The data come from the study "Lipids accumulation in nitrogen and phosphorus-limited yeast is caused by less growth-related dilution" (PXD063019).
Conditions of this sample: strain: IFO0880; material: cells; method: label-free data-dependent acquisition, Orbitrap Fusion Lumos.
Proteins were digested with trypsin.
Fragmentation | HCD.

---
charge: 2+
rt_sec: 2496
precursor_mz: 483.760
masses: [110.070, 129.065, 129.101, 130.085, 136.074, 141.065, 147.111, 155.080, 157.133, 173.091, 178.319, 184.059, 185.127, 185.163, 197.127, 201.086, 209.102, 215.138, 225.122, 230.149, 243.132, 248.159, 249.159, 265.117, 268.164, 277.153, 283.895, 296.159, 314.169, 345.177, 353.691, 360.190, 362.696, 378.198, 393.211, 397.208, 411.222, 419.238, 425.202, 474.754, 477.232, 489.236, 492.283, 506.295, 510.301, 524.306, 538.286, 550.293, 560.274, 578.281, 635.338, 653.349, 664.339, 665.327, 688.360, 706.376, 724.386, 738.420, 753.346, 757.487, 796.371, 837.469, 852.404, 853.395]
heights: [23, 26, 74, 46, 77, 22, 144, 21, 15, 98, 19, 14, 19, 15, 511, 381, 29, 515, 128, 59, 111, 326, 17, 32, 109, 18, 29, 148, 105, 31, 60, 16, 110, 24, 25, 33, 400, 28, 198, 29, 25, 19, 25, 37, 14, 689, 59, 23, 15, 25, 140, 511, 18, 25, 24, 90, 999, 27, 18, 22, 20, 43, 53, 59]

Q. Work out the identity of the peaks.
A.
- y1 +K, 147.11
- y2 +T, 248.16
- y3 +Y, 411.22
- y4 +L, 524.31
- y5 +E, 653.35
- y6 +A, 724.39
- y6^2+, 362.70
- y7 +L, 837.47
- y7^2+, 419.24
- b2 +EL, 243.13
- b3 +A, 314.17
- y1-18, 129.10
- y1-17, 130.09
- y2-18, 230.15
- y3-18, 393.21
- y4-18, 506.30
- y5-18, 635.34
- y6-18, 706.38
- y6-18^2+, 353.69
- b2-18, 225.12
- b3-18, 296.16
- b4-18, 425.20
- b5-18, 538.29
- a2, 215.14
- parent-18^2+, 474.75
- LA-28 internal, 157.13
- AE-28 internal, 173.09
- LA internal, 185.13
- AE internal, 201.09
- LY-28 internal, 249.16
- YT internal, 265.12
- LY internal, 277.15
- LYT-18 internal, 360.19
- LYT internal, 378.20
- AELY internal, 477.23
- imm Y, 136.07

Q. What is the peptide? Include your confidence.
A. ELAELYTK - 99%

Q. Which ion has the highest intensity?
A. m/z 724.386, ion y6, the last 6 residues (AELYTK), charge 1+.